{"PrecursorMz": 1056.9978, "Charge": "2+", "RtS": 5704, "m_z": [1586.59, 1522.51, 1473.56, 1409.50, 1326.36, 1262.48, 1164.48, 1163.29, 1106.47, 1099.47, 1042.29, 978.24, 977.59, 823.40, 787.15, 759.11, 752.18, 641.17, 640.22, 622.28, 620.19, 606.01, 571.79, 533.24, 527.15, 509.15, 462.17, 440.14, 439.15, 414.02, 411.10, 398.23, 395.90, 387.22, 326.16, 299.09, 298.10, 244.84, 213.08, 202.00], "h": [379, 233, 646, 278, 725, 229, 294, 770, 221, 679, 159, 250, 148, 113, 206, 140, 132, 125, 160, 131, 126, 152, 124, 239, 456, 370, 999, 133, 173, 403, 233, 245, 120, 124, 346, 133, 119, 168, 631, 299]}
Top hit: SNPDIIFYGGAETQSAPM[Oxidation]AK
Assignment confidence: 0.99
Mods: oxidation on M18
Chemical formula: C92H141N23O32S
Monoisotopic mass: 2111.9834 Da
Precursor error: -1.1 ppm
Share of listed intensity explained: 61%
Source protein: ABC-type transporter, periplasmic component: HAAT family (H16_A3630, Q0K5N4)
Location: 223-242
Organism: Cupriavidus necator
Observed mass: 2111.981 Da
Marked peaks: {"202.00": "b2+", "299.09": "b3+", "395.90": "b4-H2O+", "414.02": "b4+", "462.17": "y4+", "509.15": "b5-H2O+", "527.15": "b5+", "533.24": "y5+", "620.19": "y6+", "622.28": "b6-H2O+", "640.22": "b6+", "759.11": "a7+", "787.15": "b7+", "978.24": "y9+", "1106.47": "y11+", "1163.29": "y12+", "1164.48": "y12+ isotope", "1326.36": "y13+", "1473.56": "y14+", "1586.59": "y15+"}

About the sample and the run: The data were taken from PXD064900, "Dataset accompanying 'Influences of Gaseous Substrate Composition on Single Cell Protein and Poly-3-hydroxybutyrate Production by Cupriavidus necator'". In terms of species, the sample is from Cupriavidus necator H16. Recorded for this sample: strain: H16 (ATCC 17699); material: cell pellet; medium: defined minimal medium DSM 55 modified. Proteins were proteolysed with trypsin. The experiment used Orbitrap Fusion Lumos as its mass spectrometer. MS2 resolution: low (0.5 m/z tolerance).